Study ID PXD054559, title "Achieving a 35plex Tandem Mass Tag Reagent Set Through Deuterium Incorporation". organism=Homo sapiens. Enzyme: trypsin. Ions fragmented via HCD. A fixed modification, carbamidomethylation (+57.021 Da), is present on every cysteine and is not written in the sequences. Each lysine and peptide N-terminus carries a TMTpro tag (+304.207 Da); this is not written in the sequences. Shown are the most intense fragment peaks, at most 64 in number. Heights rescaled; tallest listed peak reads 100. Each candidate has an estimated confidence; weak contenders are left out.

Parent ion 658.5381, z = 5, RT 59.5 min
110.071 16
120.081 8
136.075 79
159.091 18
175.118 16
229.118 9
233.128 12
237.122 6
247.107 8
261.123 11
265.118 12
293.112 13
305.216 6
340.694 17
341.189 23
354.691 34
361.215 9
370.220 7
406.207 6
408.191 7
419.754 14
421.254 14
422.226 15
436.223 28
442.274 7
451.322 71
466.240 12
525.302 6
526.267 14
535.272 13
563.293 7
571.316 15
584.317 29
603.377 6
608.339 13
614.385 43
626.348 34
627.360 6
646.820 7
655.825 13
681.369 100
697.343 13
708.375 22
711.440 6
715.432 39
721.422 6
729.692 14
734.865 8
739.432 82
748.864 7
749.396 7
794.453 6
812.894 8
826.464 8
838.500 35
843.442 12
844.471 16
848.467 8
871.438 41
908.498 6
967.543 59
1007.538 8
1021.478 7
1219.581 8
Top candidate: HEHYPTPSGWQPPRDPPPNLPYFVR [0.99]
Mods: only the fixed ones; Precursor error: -1.5 ppm; Intensity explained: 52%; Organism: Homo sapiens; Measured neutral mass: 3287.654 Da
Fragment assignments: y5 at 681.369 | immonium Y at 136.075 | b4 at 871.438 | b3++ at 354.691 | y4 at 584.317 | b4++ at 436.223 | y5++ at 341.189 | b3 at 708.375 | immonium W at 159.091 | y1 at 175.118 | immonium H at 110.071 | b2 at 571.316 | b16+++ at 729.692 | y3 at 421.254 | b6-H2O++ at 526.267 | b15+++ at 697.343 | b6++ at 535.272 | b9++ at 655.825 | int PPRD at 466.240 | a4 at 843.442 | int YP-CO at 233.128 | int YP at 261.123 | immonium F at 120.081 | b11++ at 812.894 | int PPRDP at 563.293 | b10++ at 748.864 | int PYF at 408.191 | b1 at 442.274 | b9-H2O++ at 646.820 | y7 at 908.498 | whole tag at 305.216 | y6 at 794.453 | int PPPN at 406.207
Probably mixed in: GYTLVEYETYK (3+), giving y1 at 451.322 | b2 at 525.302 | y2 at 614.385 | b3 at 626.348 | y3 at 715.432 | b4 at 739.432 | b5 at 838.500 | y4 at 844.471 | b6 at 967.543 | y5 at 1007.538